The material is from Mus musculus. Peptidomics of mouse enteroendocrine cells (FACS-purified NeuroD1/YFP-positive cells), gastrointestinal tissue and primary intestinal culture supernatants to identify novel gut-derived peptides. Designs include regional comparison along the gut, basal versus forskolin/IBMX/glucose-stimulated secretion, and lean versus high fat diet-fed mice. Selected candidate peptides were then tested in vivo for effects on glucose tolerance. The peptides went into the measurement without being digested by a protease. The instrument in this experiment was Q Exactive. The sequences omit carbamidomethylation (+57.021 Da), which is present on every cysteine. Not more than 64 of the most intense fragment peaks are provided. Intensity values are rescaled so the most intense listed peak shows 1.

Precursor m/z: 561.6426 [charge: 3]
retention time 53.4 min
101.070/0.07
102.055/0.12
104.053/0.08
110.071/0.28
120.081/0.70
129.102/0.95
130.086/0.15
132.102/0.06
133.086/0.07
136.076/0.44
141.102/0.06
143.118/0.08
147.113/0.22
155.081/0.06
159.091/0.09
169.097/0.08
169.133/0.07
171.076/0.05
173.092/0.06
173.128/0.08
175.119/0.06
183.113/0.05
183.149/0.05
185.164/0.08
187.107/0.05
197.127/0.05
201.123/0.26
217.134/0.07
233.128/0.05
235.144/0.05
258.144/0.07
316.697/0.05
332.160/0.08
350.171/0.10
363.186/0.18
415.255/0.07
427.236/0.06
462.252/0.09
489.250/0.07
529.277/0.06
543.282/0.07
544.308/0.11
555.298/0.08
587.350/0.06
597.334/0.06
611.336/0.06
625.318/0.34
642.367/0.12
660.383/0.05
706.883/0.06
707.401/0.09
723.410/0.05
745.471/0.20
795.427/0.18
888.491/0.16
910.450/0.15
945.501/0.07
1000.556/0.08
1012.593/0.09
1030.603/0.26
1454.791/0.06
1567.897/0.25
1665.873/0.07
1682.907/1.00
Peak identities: 1682.91 [parent]; 129.10 [y1-18]; 120.08 [immonium F]; 136.08 [immonium Y]; 625.32 [y5]; 201.12 [a2]; 1567.90 [y13]; 147.11 [y1]; 363.19 [y3]; 795.43 [y7]; 888.49 [b7]; 130.09 [y1-17]; 910.45 [y8]; 642.37 [b5-18]; 102.06 [immonium E]; 350.17 [internal YVS]; 462.25 [y4]; 332.16 [internal YVS-18]; 258.14 [y2-18]; 945.50 [b8]; 173.09 [y3-18^2]; 611.34 [b10^2]; 1454.79 [y12]; 660.38 [b5]
Proposed peptide: DIRKFLDGIYVSEK
Match probability: 99%
Next best: -
PTMs: none; Formula: C77H123N19O23; Calculated mass: 1681.9039 Da; Mass error: +1.2 ppm; Cleavages seen: 10 of 13; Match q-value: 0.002; Neutral mass: 1681.906 Da